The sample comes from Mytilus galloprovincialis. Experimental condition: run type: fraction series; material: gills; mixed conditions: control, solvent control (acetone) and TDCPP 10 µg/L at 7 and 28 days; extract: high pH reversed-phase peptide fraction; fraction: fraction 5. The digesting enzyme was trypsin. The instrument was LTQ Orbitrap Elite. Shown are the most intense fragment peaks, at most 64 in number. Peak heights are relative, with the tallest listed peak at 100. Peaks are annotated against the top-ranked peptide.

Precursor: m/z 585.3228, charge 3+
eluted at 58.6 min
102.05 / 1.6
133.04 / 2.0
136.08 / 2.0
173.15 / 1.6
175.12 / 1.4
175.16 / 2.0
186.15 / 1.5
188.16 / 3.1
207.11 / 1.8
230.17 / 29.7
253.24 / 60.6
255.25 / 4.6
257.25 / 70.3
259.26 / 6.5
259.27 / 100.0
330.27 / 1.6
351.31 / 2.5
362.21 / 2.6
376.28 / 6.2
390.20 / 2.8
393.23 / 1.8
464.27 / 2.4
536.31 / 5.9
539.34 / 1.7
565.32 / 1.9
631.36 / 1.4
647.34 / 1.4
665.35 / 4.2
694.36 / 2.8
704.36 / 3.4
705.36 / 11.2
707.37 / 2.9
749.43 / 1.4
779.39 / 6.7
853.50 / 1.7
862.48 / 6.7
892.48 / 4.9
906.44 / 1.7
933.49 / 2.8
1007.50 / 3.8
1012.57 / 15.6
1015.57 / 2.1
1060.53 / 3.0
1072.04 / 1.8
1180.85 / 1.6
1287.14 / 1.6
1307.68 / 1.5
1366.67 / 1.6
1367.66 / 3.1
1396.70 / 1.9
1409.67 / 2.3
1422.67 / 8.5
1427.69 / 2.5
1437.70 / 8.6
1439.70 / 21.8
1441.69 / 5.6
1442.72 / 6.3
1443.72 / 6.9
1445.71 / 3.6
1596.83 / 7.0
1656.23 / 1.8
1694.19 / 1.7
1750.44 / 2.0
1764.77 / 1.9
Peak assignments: 376.28: y1 +K[+229.1629], 536.31: y2 +C[+57.0215], 665.35: y3 +E, 779.39: y4 +N, 892.48: y5 +I, 1007.50: y6 +D, 390.20: b1 +[+229.1629]-C[+57.0215], 862.48: b3 +K[+229.1629]D, 647.34: y3-H2O, 362.21: a1, 102.05: immonium E, 133.04: immonium C(cam), 230.17: cleaved tag
Possible peptides: {"[+229.1629]-C[+57.0215]K[+229.1629]DINEC[+57.0215]K[+229.1629]": 0.90}
Molecular formula: C65[13C]12H131N16[15N]3O22S2
Calculated mass: 1752.9471 Da
Precursor error: -0.3 ppm
Cleavages seen: 7 of 7
Protein match: Fibrillin 1 (MGAL_10B036187, A0A8B6GUZ8)
Residues: 988-995
Taxon: Mytilus galloprovincialis